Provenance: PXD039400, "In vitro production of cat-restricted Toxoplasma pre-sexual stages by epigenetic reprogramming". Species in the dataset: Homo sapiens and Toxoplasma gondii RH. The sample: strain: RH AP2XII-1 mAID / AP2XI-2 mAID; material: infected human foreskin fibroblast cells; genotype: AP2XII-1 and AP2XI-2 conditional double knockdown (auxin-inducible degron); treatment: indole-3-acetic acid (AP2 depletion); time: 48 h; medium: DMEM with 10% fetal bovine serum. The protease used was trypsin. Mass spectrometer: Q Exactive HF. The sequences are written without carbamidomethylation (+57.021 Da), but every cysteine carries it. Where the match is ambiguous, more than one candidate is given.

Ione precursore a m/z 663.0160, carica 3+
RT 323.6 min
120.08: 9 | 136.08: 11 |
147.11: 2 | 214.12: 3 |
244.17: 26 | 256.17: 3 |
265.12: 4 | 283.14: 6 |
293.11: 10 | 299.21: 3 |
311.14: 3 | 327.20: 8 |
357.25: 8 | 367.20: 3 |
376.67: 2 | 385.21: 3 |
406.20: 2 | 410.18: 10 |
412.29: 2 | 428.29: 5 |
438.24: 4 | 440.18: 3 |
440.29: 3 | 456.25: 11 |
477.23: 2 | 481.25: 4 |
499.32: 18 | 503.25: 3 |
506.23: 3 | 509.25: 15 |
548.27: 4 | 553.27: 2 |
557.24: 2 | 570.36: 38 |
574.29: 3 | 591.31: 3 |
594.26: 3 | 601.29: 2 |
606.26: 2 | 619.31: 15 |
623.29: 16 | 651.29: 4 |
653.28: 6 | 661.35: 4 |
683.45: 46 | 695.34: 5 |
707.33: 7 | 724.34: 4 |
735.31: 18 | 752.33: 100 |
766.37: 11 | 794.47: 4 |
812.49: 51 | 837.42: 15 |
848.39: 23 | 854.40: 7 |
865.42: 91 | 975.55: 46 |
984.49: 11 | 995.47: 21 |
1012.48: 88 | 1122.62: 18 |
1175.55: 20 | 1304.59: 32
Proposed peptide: TGHNVNELFYEIAAALPK, confident, 99%
Formula: C91H139N23O27 | Theoretical neutral mass: 1986.0211 Da | Error: +2.6 ppm | Cleavages seen: 13 of 17 | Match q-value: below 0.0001 | Protein: Rab 5 (BN1205_109320, B9QP57) | Taxon: Toxoplasma gondii | Precursor neutral mass: 1986.026 Da
Fragment matches: [(120.08, "imm F"), (136.08, "imm Y"), (147.11, "y1"), (214.12, "int(NV)"), (244.17, "y2"), (256.17, "int(IAA)"), (265.12, "int(YE-CO)"), (283.14, "int(FY-CO)"), (293.11, "int(YE)"), (311.14, "int(FY)"), (327.20, "int(IAAA)"), (357.25, "y3"), (376.67, "b7++"), (385.21, "int(EIAA)"), (406.20, "int(YEI)"), (410.18, "b4"), (440.18, "int(FYE)"), (456.25, "int(VNEL)"), (477.23, "int(YEIA)"), (481.25, "a5"), (499.32, "y5"), (509.25, "b5"), (553.27, "int(ELFY)"), (570.36, "y6"), (606.26, "b6-NH3"), (623.29, "b6"), (683.45, "y7"), (724.34, "a7"), (735.31, "b7-NH3"), (752.33, "b7"), (794.47, "y8-H2O"), (812.49, "y8"), (837.42, "a8"), (848.39, "b8-NH3"), (865.42, "b8"), (975.55, "y9"), (984.49, "a9"), (1012.48, "b9"), (1122.62, "y10"), (1175.55, "b10"), (1304.59, "b11")]